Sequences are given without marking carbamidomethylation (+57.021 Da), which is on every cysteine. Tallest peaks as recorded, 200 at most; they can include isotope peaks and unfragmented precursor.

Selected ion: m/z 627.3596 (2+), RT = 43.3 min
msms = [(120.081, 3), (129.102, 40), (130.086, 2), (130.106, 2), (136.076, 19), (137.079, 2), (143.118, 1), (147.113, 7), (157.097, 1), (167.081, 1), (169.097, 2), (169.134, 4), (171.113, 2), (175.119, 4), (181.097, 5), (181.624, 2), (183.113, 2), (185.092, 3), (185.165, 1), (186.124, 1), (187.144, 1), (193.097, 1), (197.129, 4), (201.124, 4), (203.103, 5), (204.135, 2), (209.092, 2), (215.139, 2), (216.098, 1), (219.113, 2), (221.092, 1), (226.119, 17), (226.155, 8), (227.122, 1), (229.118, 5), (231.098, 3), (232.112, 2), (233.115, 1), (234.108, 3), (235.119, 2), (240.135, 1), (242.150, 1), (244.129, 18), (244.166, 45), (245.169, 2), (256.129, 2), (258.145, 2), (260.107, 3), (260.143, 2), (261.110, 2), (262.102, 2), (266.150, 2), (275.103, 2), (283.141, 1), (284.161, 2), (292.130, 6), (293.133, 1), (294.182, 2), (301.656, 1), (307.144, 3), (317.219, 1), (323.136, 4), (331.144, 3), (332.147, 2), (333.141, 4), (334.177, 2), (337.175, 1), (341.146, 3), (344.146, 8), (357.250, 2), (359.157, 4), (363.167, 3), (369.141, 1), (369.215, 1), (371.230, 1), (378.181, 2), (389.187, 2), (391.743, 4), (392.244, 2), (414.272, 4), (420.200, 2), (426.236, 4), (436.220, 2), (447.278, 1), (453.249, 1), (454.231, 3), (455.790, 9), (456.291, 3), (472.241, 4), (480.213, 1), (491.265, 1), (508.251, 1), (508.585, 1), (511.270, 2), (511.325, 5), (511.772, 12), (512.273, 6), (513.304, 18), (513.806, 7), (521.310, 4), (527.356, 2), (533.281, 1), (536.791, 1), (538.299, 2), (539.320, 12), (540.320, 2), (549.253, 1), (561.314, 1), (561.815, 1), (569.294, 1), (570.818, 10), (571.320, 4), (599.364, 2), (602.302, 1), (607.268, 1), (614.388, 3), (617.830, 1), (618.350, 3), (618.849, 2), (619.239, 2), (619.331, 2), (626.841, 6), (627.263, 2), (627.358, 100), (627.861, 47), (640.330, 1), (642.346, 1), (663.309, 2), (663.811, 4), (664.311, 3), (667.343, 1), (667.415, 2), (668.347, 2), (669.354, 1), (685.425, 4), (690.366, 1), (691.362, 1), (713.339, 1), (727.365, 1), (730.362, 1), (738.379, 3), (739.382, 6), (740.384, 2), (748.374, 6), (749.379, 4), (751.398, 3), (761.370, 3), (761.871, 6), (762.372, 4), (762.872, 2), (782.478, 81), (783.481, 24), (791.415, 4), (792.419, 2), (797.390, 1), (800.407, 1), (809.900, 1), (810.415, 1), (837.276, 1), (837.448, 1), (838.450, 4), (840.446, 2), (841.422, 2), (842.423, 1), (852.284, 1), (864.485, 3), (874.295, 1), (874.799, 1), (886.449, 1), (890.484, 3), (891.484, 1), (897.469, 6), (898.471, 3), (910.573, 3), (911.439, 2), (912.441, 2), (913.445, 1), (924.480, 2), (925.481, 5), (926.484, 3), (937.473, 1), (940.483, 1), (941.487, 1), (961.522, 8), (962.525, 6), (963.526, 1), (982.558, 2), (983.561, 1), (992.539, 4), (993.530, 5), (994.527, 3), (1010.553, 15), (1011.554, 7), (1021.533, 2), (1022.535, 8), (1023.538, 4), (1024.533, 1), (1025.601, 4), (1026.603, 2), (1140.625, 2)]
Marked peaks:
627.36 → precursor^2+
782.48 → y8
627.86 → precursor^2+ 13C
244.17 → y2
129.10 → y1-H2O
783.48 → y8 13C
244.13 → internal-DK
513.30 → y10^2+
1010.55 → b10
539.32 → internal-PASLGL
570.82 → y11^2+
455.79 → y9^2+
344.15 → b3
226.16 → y2-H2O
513.81 → y10^2+ 13C
1011.55 → b10 13C
147.11 → y1
897.47 → b9
993.53 → b10-NH3
229.12 → b2
571.32 → y11^2+ 13C
359.16 → internal-DDK
391.74 → y8^2+
472.24 → b4
685.43 → y7
201.12 → a2
1025.60 → y10
426.24 → internal-PASLG
414.27 → y4
992.54 → b10-H2O
456.29 → y9^2+ 13C
454.23 → b4-H2O
994.53 → b10-NH3 13C
614.39 → y6
618.35 → precursor-H2O^2+
898.47 → b9 13C
910.57 → y9
245.17 → y2 13C
982.56 → a10
130.09 → y1-NH3
667.42 → y7-H2O
540.32 → internal-PASLGL 13C
618.85 → precursor-H2O^2+ 13C
357.25 → y3
1140.63 → y11
171.11 → internal-LG
392.24 → y8^2+ 13C
169.10 → internal-PA
840.45 → b8
258.15 → internal-SLG
130.11 → y1-H2O 13C
1026.60 → y10 13C
527.36 → y5
256.13 → internal-PAS
447.28 → y9-NH3^2+
369.22 → internal-PASL
640.33 → b6
727.37 → b7
569.29 → b5
143.12 → internal-LG-CO
240.14 → internal-SLG-H2O
371.23 → internal-SLGL
983.56 → a10 13C
Assignment: LDDKPASLGLPK
Reliability: 99%
Next best: none
Modifications: none
Formula: C56H96N14O18
Mass error: +1.5 ppm
Bonds covered: 11 of 11
Precursor neutral mass: 1252.705 Da
Further peaks fit a co-eluting peptide: TEPSVAEYTVR, charge 2, m/z 626.32; its peaks: y1 175.12, b2 231.10, y4 538.30, y5 667.34, y6 738.38, y7 837.45, y8 924.48, y9 1021.53

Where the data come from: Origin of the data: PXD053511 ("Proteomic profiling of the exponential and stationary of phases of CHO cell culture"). The sample originates from Cricetulus griseus. Recorded for this sample: strain: CHO-K1GS (non-antibody producing); material: cell pellet; medium: CD FortiCHO with 4 mM L-glutamine; treatment: cycloheximide before harvest; dose: 100 µg/ml for 5 min; time: 96 h (exponential phase). The enzyme used for digestion was trypsin. Data were collected with HCD fragmentation on Orbitrap Eclipse.